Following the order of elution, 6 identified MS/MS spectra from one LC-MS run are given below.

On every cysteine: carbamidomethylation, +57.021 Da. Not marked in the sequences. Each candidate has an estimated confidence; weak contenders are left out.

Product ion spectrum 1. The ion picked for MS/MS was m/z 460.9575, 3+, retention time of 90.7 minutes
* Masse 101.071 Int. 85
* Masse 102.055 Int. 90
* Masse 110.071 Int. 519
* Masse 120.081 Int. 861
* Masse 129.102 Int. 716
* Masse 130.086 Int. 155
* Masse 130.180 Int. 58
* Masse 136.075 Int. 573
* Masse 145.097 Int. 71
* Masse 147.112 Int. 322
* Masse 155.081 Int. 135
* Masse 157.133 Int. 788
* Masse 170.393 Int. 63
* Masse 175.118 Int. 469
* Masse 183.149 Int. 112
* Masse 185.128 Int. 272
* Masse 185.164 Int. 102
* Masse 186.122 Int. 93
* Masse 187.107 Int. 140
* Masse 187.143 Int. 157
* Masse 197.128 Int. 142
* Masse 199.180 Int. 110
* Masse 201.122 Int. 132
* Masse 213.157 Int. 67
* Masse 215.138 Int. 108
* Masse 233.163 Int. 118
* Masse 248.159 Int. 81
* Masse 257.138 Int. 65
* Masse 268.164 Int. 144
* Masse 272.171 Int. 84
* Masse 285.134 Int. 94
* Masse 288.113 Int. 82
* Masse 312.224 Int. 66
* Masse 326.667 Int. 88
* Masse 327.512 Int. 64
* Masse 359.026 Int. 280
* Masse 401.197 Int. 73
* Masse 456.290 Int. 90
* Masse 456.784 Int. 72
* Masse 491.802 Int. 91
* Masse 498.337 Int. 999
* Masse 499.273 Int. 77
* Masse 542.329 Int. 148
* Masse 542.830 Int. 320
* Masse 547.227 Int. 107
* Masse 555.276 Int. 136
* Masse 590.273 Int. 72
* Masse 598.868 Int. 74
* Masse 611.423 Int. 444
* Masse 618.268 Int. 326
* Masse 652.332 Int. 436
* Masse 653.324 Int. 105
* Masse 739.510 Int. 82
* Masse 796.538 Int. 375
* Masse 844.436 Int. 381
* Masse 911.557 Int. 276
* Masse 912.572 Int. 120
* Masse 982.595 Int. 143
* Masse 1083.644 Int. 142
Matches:
1. IAITADGKLPLLR, probability 0.99
Molecular formula: C63H113N17O17 | Bond coverage: 9 of 12
Fragment matches:
* 157.133 = a2
* 175.118 = y1
* 185.128 = b2
* 401.197 = int(ITAD)
* 456.290 = y8^2
* 491.802 = y9^2
* 498.337 = y4
* 542.329 = y10^2
* 598.868 = y11^2
* 611.423 = y5
* 739.510 = y6
* 796.538 = y7
* 911.557 = y8
* 982.595 = y9
* 1083.644 = y10

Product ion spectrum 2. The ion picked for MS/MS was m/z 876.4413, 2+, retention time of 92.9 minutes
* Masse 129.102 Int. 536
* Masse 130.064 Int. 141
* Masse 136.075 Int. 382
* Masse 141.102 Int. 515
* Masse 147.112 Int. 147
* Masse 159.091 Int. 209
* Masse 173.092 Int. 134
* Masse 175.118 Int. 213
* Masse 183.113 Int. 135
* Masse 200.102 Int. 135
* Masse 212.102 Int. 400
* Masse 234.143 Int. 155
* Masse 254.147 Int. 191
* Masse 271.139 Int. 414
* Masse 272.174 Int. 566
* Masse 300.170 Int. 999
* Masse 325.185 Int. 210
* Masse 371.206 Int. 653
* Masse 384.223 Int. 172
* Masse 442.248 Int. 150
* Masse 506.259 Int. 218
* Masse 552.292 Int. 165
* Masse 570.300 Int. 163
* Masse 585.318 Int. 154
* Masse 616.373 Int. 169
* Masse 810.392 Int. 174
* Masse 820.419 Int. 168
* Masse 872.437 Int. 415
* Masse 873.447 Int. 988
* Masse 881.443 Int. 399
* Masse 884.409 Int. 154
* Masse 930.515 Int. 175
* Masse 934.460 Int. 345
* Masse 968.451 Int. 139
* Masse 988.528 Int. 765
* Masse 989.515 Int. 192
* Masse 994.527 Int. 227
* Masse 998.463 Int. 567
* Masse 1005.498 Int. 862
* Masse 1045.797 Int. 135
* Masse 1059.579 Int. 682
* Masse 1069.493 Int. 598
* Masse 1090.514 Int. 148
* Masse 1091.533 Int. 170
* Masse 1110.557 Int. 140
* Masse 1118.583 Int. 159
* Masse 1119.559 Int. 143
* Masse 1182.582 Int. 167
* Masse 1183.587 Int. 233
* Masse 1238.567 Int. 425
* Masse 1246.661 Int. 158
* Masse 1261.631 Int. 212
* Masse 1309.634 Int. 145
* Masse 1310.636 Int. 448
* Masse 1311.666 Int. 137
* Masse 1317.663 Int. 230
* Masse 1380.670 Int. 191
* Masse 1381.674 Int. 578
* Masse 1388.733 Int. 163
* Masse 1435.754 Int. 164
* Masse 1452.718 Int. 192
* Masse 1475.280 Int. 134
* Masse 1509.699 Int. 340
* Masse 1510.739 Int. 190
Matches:
1. LWAAQIANGM[+15.9949]QYLEK, probability 0.99
Molecular formula: C79H122N20O23S | Bond coverage: 8 of 14
Fragment matches:
* 129.102 = y1-18
* 136.075 = imm(Y)
* 147.112 = y1
* 159.091 = imm(W)
* 271.139 = int(AAQ)
* 272.174 = a2
* 300.170 = b2
* 371.206 = b3
* 384.223 = int(AAQI)
* 442.248 = b4
* 570.300 = b5
* 820.419 = y7-64
* 884.409 = y7
* 934.460 = y8-64
* 998.463 = y8
* 1005.498 = y9-64
* 1069.493 = y9
* 1118.583 = y10-64
* 1182.582 = y10
* 1183.587 = y10 13C
* 1310.636 = y11
* 1381.674 = y12
* 1452.718 = y13

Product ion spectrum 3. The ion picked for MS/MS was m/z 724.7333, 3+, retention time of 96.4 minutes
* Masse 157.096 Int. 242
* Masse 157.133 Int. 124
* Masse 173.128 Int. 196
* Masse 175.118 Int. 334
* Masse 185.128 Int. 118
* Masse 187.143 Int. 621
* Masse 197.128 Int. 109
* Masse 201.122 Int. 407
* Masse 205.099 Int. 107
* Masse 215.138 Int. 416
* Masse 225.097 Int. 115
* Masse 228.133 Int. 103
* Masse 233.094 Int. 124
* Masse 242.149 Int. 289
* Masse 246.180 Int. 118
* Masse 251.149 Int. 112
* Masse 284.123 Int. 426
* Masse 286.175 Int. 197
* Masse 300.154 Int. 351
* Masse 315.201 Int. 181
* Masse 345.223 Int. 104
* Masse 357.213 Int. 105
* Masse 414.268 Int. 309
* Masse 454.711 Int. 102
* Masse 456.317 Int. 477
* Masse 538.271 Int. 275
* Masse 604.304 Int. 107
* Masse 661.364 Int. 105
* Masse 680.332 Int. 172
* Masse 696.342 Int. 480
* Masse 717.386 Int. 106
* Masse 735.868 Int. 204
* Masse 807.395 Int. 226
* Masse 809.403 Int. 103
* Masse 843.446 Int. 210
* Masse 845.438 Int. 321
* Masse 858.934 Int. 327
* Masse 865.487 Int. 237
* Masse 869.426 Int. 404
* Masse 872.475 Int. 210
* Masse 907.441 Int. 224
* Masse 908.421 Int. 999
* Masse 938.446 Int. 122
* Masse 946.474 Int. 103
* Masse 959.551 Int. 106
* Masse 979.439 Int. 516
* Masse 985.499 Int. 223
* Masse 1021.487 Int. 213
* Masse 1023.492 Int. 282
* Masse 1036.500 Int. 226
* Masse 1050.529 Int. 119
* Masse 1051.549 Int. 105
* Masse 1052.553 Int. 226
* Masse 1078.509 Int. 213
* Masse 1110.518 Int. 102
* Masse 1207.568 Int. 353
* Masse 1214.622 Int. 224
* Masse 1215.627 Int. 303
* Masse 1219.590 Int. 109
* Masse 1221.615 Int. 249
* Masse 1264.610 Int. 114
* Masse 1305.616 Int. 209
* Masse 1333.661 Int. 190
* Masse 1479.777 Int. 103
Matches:
1. TIAALHSPADLENHFVPLVK, probability 0.90
Molecular formula: C100H158N26O28 | Bond coverage: 8 of 19
Fragment matches:
* 187.143 = a2
* 197.128 = b2-18
* 215.138 = b2
* 246.180 = y2
* 284.123 = int(PAD)
* 286.175 = b3
* 300.154 = int(ADL)
* 357.213 = b4
* 456.317 = y4
* 735.868 = b14^2
* 809.403 = b15^2
* 858.934 = b16^2
* 1333.661 = b13

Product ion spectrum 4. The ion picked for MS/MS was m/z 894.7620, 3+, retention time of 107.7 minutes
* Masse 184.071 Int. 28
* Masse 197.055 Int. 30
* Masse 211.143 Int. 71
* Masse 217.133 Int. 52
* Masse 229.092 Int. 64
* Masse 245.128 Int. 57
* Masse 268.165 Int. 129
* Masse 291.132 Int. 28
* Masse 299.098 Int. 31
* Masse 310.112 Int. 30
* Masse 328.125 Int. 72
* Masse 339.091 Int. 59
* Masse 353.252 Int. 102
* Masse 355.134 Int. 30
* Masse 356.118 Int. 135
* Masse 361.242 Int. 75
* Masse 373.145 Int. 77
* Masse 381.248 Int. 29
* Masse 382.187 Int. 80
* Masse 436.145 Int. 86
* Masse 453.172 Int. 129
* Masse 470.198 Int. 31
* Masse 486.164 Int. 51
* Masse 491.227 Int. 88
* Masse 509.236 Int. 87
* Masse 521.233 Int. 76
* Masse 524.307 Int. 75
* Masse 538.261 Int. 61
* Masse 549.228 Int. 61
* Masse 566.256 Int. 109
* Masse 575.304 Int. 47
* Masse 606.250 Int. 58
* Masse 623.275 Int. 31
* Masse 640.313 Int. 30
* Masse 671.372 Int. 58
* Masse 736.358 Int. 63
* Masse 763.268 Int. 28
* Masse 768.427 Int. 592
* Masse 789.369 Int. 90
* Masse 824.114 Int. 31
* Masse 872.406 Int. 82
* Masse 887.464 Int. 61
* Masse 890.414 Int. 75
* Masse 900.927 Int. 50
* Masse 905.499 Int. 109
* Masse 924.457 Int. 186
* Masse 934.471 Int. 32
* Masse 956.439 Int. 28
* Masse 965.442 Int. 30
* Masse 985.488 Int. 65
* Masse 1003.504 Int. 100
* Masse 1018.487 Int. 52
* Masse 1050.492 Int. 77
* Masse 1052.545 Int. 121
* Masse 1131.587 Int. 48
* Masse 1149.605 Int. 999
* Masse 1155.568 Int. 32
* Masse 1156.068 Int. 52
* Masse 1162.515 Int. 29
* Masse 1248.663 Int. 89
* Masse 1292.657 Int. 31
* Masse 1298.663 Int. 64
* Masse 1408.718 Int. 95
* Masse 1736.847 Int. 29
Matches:
1. GSNNPLGIESGTM[+15.9949]CVPFHPFYTIK, probability 0.99
Molecular formula: C120H180N30O36S2 | Bond coverage: 15 of 23
Fragment matches:
* 211.143 = int(PL)
* 217.133 = int(PF-28)
* 229.092 = int(NN)
* 245.128 = int(PF)
* 268.165 = int(PLG)
* 355.134 = b4-18
* 356.118 = b4-17
* 361.242 = y3
* 373.145 = b4
* 381.248 = int(PLGI)
* 382.187 = int(PFH)
* 453.172 = b5-17
* 470.198 = b5
* 509.236 = int(PFYT)
* 524.307 = y4
* 566.256 = b6-17
* 575.304 = y9^2
* 623.275 = b7-17
* 640.313 = b7
* 671.372 = y5
* 736.358 = b8-17
* 768.427 = y6
* 789.369 = int(PFHPFY)
* 887.464 = y7-18
* 900.927 = y15^2
* 905.499 = y7
* 956.439 = y16-18^2
* 965.442 = y16^2
* 1050.492 = y18^2
* 1052.545 = y8
* 1131.587 = y9-18
* 1149.605 = y9
* 1155.568 = y20^2
* 1156.068 = y20^2 13C
* 1248.663 = y10
* 1408.718 = y11
* 1736.847 = y15-64

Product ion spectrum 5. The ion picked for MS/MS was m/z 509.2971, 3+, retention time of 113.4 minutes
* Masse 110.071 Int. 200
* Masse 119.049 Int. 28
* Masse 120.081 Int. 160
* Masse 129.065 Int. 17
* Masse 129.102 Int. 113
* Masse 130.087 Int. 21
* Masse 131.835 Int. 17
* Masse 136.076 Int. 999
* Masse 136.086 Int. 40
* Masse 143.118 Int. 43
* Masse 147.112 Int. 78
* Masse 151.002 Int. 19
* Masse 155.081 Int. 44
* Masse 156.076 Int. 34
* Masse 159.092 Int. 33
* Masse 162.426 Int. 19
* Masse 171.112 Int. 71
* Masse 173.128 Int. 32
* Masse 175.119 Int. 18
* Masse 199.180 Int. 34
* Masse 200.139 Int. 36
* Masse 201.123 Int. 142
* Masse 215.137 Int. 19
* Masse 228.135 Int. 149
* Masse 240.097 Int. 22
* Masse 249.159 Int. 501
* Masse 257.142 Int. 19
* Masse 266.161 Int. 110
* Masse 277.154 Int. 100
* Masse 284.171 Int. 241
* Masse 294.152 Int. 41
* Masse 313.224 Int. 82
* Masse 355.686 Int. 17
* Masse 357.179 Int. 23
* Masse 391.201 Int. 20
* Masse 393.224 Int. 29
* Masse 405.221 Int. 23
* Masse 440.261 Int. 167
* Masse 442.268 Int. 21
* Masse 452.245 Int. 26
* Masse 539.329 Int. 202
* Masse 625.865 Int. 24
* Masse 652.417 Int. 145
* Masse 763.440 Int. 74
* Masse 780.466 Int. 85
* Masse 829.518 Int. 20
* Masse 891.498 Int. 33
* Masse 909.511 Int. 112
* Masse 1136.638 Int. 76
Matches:
1. YLLGGLEQLVGVHK, probability 0.99
Molecular formula: C71H116N18O19 | Bond coverage: 9 of 13
Fragment matches:
* 110.071 = imm(H)
* 129.102 = y1-18
* 130.087 = y1-17
* 136.076 = imm(Y)
* 143.118 = int(LG-28)
* 147.112 = y1
* 171.112 = int(LG)
* 228.135 = int(LGG)
* 249.159 = a2
* 266.161 = y2-18
* 277.154 = b2
* 284.171 = y2
* 393.224 = int(VGVH)
* 440.261 = y4
* 539.329 = y5
* 652.417 = y6
* 763.440 = y7-17
* 780.466 = y7
* 891.498 = y8-18
* 909.511 = y8
* 1136.638 = y11

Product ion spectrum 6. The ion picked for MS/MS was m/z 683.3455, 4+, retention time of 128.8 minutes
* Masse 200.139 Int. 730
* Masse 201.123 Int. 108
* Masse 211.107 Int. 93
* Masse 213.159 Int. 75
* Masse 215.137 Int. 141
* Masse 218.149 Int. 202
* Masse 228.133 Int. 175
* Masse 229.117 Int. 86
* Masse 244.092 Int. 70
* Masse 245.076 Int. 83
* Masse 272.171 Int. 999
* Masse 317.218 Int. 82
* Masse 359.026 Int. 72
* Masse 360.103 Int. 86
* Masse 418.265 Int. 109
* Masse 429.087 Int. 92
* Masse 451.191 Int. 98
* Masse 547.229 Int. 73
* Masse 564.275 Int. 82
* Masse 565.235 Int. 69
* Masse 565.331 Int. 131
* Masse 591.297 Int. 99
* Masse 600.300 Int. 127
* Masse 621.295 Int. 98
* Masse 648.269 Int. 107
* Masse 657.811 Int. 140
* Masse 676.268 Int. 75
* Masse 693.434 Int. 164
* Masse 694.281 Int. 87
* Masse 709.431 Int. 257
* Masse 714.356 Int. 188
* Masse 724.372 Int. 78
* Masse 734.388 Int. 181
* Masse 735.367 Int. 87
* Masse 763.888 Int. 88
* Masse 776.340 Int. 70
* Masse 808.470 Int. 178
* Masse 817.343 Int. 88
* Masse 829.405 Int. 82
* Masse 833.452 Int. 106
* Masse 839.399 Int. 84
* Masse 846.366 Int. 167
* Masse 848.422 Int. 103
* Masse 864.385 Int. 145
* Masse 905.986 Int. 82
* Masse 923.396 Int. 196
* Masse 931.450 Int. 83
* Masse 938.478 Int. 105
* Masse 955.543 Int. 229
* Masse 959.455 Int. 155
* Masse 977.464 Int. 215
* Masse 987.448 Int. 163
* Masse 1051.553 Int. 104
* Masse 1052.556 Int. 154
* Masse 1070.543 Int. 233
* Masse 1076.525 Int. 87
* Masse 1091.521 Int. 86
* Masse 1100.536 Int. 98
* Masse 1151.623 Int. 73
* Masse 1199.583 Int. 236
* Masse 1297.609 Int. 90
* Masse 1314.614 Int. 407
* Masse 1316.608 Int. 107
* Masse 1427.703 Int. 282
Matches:
1. NLENPSHELGLVLDEDFDKFTVAK, probability 0.99
Molecular formula: C122H188N30O41 | Bond coverage: 12 of 23
Fragment matches:
* 200.139 = a2
* 201.123 = y2-17
* 211.107 = b2-17
* 213.159 = int(LV)
* 218.149 = y2
* 228.133 = b2
* 229.117 = int(LD)
* 244.092 = int(EN)
* 245.076 = int(DE)
* 317.218 = y3
* 360.103 = int(DED)
* 418.265 = y4
* 451.191 = int(PSHE)
* 564.275 = int(PSHEL)
* 565.331 = y5
* 591.297 = y10-18^2
* 600.300 = y10^2
* 621.295 = int(PSHELG)
* 657.811 = y11^2
* 693.434 = y6
* 714.356 = y12^2
* 763.888 = y13^2
* 1070.543 = y9
* 1091.521 = b10
* 1199.583 = y10
* 1297.609 = y11-17
* 1314.614 = y11
* 1427.703 = y12

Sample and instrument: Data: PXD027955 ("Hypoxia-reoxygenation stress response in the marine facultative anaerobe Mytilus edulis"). Biological source: Mytilus edulis. Sample conditions: material: digestive gland mitochondria; extract: phosphoprotein enrichment; treatment: normoxic control. For digestion, trypsin was used. Instrument of acquisition: Q Exactive.